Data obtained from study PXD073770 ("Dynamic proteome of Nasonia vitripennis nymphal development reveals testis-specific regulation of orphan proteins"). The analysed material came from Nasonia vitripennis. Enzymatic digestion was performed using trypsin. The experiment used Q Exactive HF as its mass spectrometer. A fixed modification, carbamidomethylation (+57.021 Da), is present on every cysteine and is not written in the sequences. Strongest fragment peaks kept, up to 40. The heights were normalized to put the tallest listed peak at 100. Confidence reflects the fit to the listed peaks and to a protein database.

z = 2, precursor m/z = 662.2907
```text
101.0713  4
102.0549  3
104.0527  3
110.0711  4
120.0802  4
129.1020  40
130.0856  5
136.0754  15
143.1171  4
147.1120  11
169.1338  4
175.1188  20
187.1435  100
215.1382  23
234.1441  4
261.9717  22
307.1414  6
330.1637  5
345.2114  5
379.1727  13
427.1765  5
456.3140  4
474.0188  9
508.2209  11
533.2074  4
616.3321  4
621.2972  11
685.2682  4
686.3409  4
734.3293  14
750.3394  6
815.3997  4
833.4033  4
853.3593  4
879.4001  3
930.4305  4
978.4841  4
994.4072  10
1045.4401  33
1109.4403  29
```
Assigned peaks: 175.12 = y1 +R, 379.17 = y3 +GM(+15.99), 508.22 = y4 +E, 621.30 = y5 +I, 750.34 = y6 +E, 994.41 = y8 +DE, 1109.44 = y9 +D, 215.14 = b2 +TL, 330.16 = b3 +D, 686.34 = y6-CH4SO, 1045.44 = y9-CH4SO, 427.18 = b4-H2O, 685.27 = b6-H2O, 187.14 = a2, 102.05 = immonium E, 104.05 = immonium M
Match: TLDDEEIEGM(+15.99)R
Estimated confidence: 99%
Alternatives: -
Formula: C52H86N14O24S
Error: +0.6 ppm
Matched intensity: 60%
Protein's organism: Nasonia vitripennis